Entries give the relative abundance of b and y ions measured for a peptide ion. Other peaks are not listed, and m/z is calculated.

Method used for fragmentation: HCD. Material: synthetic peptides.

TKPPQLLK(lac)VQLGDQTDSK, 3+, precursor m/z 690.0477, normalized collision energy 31
750.326 | 100.0 = y7
234.145 | 86.8 = y2
863.411 | 67.7 = y8
230.150 | 58.5 = b2
147.113 | 55.6 = y1
578.278 | 35.3 = y5
919.997 | 31.8 = y16++
778.482 | 28.4 = b7
693.305 | 25.0 = y6
349.172 | 24.6 = y3
450.219 | 23.3 = y4
1090.537 | 23.1 = y10
175.090 | 20.3 = y3++
991.469 | 18.5 = y9
665.398 | 15.5 = b6
1077.667 | 15.1 = b9
496.238 | 14.2 = y9++
347.156 | 11.9 = y6++
552.314 | 11.3 = b5
327.203 | 10.6 = b3
432.209 | 9.5 = y8++
978.598 | 9.2 = b8
489.803 | 3.7 = b8++
871.470 | 3.3 = y15++
539.337 | 3.0 = b9++
961.515 | 1.4 = b17++
1516.822 | 1.0 = y13

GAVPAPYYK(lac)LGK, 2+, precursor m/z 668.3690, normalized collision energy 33
940.514 | 100.0 = y7
470.761 | 81.2 = y7++
1108.604 | 54.0 = y9
147.113 | 25.2 = y1
680.398 | 21.7 = y5
1011.551 | 21.6 = y8
228.134 | 20.1 = b3
843.461 | 19.9 = y6
517.334 | 14.3 = y4
204.134 | 8.4 = y2
554.805 | 7.9 = y9++
317.218 | 7.5 = y3
129.066 | 7.3 = b2
325.187 | 5.0 = b4
506.279 | 4.8 = y8++
604.340 | 3.4 = y10++

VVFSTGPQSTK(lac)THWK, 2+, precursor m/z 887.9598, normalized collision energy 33
1241.627 | 100.0 = y10
1184.606 | 85.9 = y9
199.144 | 79.9 = b2
959.495 | 59.1 = y7
1342.675 | 39.6 = y11
571.299 | 37.3 = y4
1429.707 | 33.8 = y12
333.192 | 33.4 = y2
592.807 | 31.8 = y9++
470.251 | 28.7 = y3
621.317 | 28.0 = y10++
346.213 | 27.4 = b3
872.462 | 27.3 = y6
788.891 | 22.7 = y13++
147.113 | 21.5 = y1
1576.775 | 18.8 = y13
771.415 | 14.7 = y5
715.357 | 14.4 = y12++
671.841 | 13.1 = y11++